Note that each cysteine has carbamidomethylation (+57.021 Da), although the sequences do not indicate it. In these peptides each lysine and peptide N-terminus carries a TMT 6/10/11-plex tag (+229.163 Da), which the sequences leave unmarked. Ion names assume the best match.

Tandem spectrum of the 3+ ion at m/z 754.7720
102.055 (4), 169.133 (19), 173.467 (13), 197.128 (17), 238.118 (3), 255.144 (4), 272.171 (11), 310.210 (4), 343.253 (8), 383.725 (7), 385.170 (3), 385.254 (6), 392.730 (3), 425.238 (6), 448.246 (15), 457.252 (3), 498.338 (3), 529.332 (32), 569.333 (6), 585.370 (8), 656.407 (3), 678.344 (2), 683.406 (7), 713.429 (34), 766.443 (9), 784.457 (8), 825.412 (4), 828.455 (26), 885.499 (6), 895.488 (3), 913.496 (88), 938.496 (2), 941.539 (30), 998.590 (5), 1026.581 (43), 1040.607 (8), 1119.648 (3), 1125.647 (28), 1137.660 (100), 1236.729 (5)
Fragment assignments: 272.171 [y(2)]; 385.254 [y(3)]; 498.338 [y(4)]; 585.370 [y(5)]; 656.407 [y(6)]; 713.429 [y(7)]; 828.455 [y(8)]; 941.539 [y(9)]; 1040.607 [y(10)]; 1137.660 [y(11)]; 569.333 [y(11)^2]; 1236.729 [y(12)]; 343.253 [b(1)]; 529.332 [b(2)]; 683.406 [b(4)]; 784.457 [b(5)]; 913.496 [b(6)]; 1026.581 [b(7)]; 1125.647 [b(8)]; 255.144 [y(2)-NH3]; 1119.648 [y(11)-H2O]; 766.443 [b(5)-H2O]; 895.488 [b(6)-H2O]; 885.499 [a(6)]; 998.590 [a(7)]; 169.133 [int. VP-CO]; 197.128 [int. VP]; 310.210 [int. IVP]; 385.170 [int. PGTE]; 425.238 [int. PVLD]; 102.055 [Imm-E]
Best match: LWPGTEIVPVLDGASILPR - 0.99
Modifications: only the fixed ones; Chemical formula: C103[13C]4H173N24[15N]O28; Calculated monoisotopic mass: 2261.2986 Da; Mass error: -2.0 ppm; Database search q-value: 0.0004; Protein's organism: Chaetomium thermophilum; Observed mass: 2261.294 Da

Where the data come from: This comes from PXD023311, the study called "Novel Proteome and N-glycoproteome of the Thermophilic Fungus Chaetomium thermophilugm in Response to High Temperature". Organism of origin: Thermochaetoides thermophila. Sample details: strain: CGMCC 3.17990; material: mycelium; medium: CCM medium; time: 3 days growth; temperature: 30, 50 and 55 °C mixed in one TMT set; fraction: 2. Proteolysis: trypsin. MS/MS on Q Exactive Plus, fragmentation by HCD.